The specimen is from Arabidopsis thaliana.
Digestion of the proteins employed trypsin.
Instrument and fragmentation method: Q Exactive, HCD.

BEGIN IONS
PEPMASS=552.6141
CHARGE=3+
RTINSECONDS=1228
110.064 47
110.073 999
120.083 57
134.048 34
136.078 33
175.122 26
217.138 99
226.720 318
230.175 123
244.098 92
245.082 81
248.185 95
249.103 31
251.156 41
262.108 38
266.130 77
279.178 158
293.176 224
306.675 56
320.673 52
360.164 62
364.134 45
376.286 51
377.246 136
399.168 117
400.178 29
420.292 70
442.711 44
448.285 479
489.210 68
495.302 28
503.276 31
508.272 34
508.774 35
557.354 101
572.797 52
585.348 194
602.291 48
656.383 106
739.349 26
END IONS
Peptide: (+229.16)-FAHAPFDEIHQD - firm
Molecular formula: C73[13C]4H107N18[15N]O22; Calculated monoisotopic mass: 1654.7943 Da; Share of listed intensity explained: 75%; Bonds covered: 9 of 11; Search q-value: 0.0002
Peaks accounted for:
134.048	y(1)
262.108	y(2)
399.168	y(3)
377.246	b(1)
448.285	b(2)
585.348	b(3)
293.176	b(3)++
656.383	b(4)
508.272	b(7)++
572.797	b(8)++
244.098	y(2)-H2O
245.082	y(2)-NH3
420.292	a(2)
557.354	a(3)
251.156	internal IH
266.130	internal HQ
360.164	internal PFD
489.210	internal PFDE
602.291	internal PFDEI
739.349	internal PFDEIH
110.073	Imm-H
120.083	Imm-F
230.175	whole tag
400.178	y(3) 13C
508.774	b(7)++ 13C